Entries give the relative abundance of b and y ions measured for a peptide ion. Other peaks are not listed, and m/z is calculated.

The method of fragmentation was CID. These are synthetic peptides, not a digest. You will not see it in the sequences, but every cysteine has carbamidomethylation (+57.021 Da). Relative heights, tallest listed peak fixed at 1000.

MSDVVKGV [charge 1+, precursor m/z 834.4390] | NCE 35
  {303.203, 300} (y(3))
  {334.107, 200} (b(3))
  {402.271, 170} (y(4))
  {433.175, 400} (b(4))
  {501.340, 80} (y(5))
  {532.244, 1000} (b(5))
  {616.366, 70} (y(6))
  {660.339, 170} (b(6))
  {717.360, 560} (b(7))

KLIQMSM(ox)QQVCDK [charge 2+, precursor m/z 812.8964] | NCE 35
  {242.186, 70} (b(2))
  {262.140, 100} (y(2))
  {355.270, 270} (b(3))
  {389.182, 50} (y(6)^2)
  {422.170, 1000} (y(3))
  {462.699, 40} (y(7)^2)
  {483.329, 160} (b(4))
  {488.751, 50} (b(8)^2)
  {506.215, 10} (y(8)^2)
  {521.239, 500} (y(4))
  {552.781, 100} (b(9)^2)
  {571.736, 60} (y(9)^2)
  {602.315, 60} (b(10)^2)
  {614.369, 310} (b(5))
  {635.765, 80} (y(10)^2)
  {649.297, 290} (y(5))
  {682.330, 70} (b(11)^2)
  {692.307, 230} (y(11)^2)
  {701.401, 110} (b(6))
  {739.844, 460} (b(12)^2)
  {748.849, 490} (y(12)^2)
  {777.356, 420} (y(6))
  {848.437, 130} (b(7))
  {924.391, 310} (y(7))
  {976.495, 170} (b(8))
  {1011.423, 950} (y(8))
  {1104.554, 400} (b(9))
  {1142.464, 980} (y(9))
  {1203.622, 860} (b(10))
  {1270.522, 550} (y(10))
  {1363.653, 200} (b(11))
  {1383.607, 370} (y(11))
  {1478.680, 430} (b(12))
  {1496.691, 220} (y(12))

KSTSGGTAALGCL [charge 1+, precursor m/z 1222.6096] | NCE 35
  {404.214, 20} (b(4))
  {461.235, 10} (b(5))
  {462.238, 30} (y(4))
  {518.257, 30} (b(6))
  {533.275, 30} (y(5))
  {604.312, 30} (y(6))
  {619.305, 70} (b(7))
  {690.342, 170} (b(8))
  {705.360, 30} (y(7))
  {761.379, 380} (b(9))
  {762.381, 50} (y(8))
  {819.403, 50} (y(9))
  {874.463, 1000} (b(10))
  {906.435, 90} (y(10))
  {931.484, 260} (b(11))
  {1007.483, 80} (y(11))
  {1091.515, 650} (b(12))
  {1094.515, 150} (y(12))

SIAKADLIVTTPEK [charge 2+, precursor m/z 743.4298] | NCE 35
  {272.160, 20} (b(3))
  {373.208, 390} (y(3))
  {400.255, 60} (b(4))
  {456.282, 50} (b(9)^2)
  {471.293, 170} (b(5))
  {474.256, 160} (y(4))
  {506.806, 10} (b(10)^2)
  {557.329, 30} (b(11)^2)
  {575.304, 230} (y(5))
  {586.320, 160} (b(6))
  {607.853, 440} (y(11)^2)
  {643.372, 910} (y(12)^2)
  {670.377, 40} (b(13)^2)
  {674.372, 370} (y(6))
  {699.404, 180} (b(7))
  {787.456, 340} (y(7))
  {812.488, 250} (b(8))
  {900.540, 260} (y(8))
  {911.556, 180} (b(9))
  {1012.604, 140} (b(10))
  {1015.567, 600} (y(9))
  {1086.604, 1000} (y(10))
  {1113.651, 250} (b(11))
  {1214.699, 120} (y(11))
  {1285.736, 130} (y(12))
  {1339.747, 110} (b(13))

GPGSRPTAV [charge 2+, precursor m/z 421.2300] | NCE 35
  {155.081, 110} (b(2))
  {189.123, 90} (y(2))
  {212.103, 40} (b(3))
  {290.171, 40} (y(3))
  {299.135, 70} (b(4))
  {327.172, 30} (b(7)^2)
  {344.193, 20} (y(7)^2)
  {362.690, 1000} (b(8)^2)
  {387.224, 310} (y(4))
  {392.719, 340} (y(8)^2)
  {455.236, 340} (b(5))
  {543.325, 110} (y(5))
  {552.289, 20} (b(6))
  {630.357, 100} (y(6))
  {653.337, 160} (b(7))
  {687.378, 610} (y(7))
  {724.374, 410} (b(8))